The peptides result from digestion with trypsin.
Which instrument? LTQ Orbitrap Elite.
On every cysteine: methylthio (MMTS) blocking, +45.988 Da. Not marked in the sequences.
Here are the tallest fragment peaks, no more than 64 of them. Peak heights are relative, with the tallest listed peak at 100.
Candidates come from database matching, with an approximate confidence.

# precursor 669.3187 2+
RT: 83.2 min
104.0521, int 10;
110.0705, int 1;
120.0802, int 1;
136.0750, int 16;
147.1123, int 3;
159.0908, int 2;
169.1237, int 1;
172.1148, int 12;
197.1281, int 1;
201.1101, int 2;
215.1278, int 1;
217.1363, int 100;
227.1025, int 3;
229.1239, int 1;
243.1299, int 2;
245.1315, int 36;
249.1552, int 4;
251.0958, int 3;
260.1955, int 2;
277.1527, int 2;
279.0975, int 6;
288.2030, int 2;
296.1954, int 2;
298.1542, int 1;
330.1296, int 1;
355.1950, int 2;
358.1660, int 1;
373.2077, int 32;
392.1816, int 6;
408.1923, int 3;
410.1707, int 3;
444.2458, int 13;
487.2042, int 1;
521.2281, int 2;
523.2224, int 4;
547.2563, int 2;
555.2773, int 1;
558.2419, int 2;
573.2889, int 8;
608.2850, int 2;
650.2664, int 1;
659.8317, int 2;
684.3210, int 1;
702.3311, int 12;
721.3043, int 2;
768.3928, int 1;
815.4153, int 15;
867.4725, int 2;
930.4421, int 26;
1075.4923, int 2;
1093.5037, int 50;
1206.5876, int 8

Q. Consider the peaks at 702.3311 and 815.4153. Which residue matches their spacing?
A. The spacing comes out at 113.0842. That corresponds to leucine or isoleucine (L/I), residue mass 113.0841.

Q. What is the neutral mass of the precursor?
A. 1336.623 Da = 2 × (m/z − 1.00728).

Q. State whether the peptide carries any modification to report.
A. Modifications to report: none.

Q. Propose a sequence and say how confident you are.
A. MLYDLEEAPEK
Probability correct: 99%
Close rivals: none in contention

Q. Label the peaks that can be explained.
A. M immonium (104.0521), Y immonium (136.0750), y(1) (147.1123), a(2) (217.1363), int(PE) (227.1025), b(2) (245.1315), int(LY) (277.1527), int(YD) (279.0975), int(EEA) (330.1296), y(3)-H2O (355.1950), y(3) (373.2077), int(LYD) (392.1816), b(3) (408.1923), y(4) (444.2458), int(DLEE) (487.2042), int(YDLE) (521.2281), b(4) (523.2224), y(9)++ (547.2563), y(5)-H2O (555.2773), y(5) (573.2889), y(6)-H2O (684.3210), y(6) (702.3311), y(7) (815.4153), y(8) (930.4421), y(9)-H2O (1075.4923), y(9) (1093.5037), y(10) (1206.5876)

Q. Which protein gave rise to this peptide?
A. Aspartate aminotransferase (HPBE_LOCUS6469, A0A183FI07), residues 166 to 176.

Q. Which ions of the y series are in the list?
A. y1, y3, y4, y5, y6, y7, y8, y9 and y10.